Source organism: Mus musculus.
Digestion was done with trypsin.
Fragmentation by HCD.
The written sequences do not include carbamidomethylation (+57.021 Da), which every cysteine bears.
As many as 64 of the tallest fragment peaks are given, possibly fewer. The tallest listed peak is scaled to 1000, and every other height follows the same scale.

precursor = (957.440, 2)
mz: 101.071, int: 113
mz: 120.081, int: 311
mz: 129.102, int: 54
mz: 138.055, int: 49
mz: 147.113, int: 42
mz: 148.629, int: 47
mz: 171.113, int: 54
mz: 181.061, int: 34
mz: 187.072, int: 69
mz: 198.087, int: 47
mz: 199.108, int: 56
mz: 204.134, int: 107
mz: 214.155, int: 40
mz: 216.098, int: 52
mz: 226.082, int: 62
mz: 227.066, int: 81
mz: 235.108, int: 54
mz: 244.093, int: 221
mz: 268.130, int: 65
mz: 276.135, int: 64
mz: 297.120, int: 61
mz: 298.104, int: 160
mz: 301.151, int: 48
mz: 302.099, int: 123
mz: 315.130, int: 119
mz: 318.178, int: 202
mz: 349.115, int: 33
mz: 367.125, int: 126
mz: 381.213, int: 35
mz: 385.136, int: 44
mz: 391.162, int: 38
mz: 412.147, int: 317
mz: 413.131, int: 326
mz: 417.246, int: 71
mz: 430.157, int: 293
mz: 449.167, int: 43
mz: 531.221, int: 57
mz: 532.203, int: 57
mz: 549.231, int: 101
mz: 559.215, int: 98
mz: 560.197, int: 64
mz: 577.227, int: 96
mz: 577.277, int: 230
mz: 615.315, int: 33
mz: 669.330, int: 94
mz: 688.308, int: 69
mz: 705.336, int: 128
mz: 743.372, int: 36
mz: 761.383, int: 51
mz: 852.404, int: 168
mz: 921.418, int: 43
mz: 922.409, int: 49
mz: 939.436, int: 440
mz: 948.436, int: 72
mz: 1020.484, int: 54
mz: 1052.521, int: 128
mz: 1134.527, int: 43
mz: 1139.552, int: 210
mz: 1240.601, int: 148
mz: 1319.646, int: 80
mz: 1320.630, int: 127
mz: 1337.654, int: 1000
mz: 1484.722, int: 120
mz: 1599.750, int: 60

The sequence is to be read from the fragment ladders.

The precursor ion (m/z 957.440, charge 2+) has a neutral mass of 1912.865 Da.

y ions, from the C-terminus, starting at water plus a proton (19.018):
y1 147.113: +128.095 = K
y2 204.134: +57.021 = G
y3 318.178: +114.044 = N
y4 417.246: +99.068 = V
y5 577.277: +160.031 = C(+57.02)
y6 705.336: +128.059 = Q
y7 852.404: +147.068 = F
y8 939.436: +87.032 = S
y9 1052.521: +113.085 = L/I
y10 1139.552: +87.031 = S
y11 1240.601: +101.049 = T
y12 1337.654: +97.053 = P
y13 1484.722: +147.068 = F
y14 1599.750: +115.028 = D
From the last y ion to the whole peptide (MH+): 314.12 = maybe Q + W; order not shown

Reading the b ions from the N-terminus, with a proton (1.007) as the start:
b2 244.093: +243.086 = maybe D + Q, or E + N, or G + W; order not shown
b3 315.130: +71.037 = A
b4 430.157: +115.027 = D
b5 577.227: +147.070 = F

Result: [gap 243.086]ADFPTSLSFQCVNGK, incomplete where a mass is shown. Read L as L or I.

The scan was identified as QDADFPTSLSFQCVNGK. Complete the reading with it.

The gap of 243.086 is QD, calculated 243.086.
Calculated mass 1912.863 Da; observed 1912.865 Da.

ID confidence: 99%
Fragment assignments:
- y12, 1337.654
- y8, 939.436
- b4-NH3, 413.131
- b4-H2O, 412.147
- imm F, 120.081
- b4, 430.157
- y5, 577.277
- b2, 244.093
- y10, 1139.552
- y3, 318.178
- y7, 852.404
- b3-NH3, 298.104
- y11, 1240.601
- y9, 1052.521
- y6, 705.336
- y12-NH3, 1320.630
- internal-DAD, 302.099
- y13, 1484.722
- b3, 315.130
- a1, 101.071
- y2, 204.134
- a5, 549.231
- b5-H2O, 559.215
- b5, 577.227
- y12(2+), 669.330
- b2-NH3, 227.066
- y12-H2O, 1319.646
- precursor-H2O(2+), 948.436
- y4, 417.246
- internal-DA, 187.072
- y6-NH3, 688.308
- b5-NH3, 560.197
- internal-FQ, 276.135
- b2-H2O, 226.082
- b3-H2O, 297.120
- y14, 1599.750
- internal-PT, 199.108
- y1-H2O, 129.102
- internal-PT-CO, 171.113
- internal-SF, 235.108
- a2, 216.098
- y8-NH3, 922.409
- y3-NH3, 301.151
- internal-DADF, 449.167
- y8-H2O, 921.418
- y1, 147.113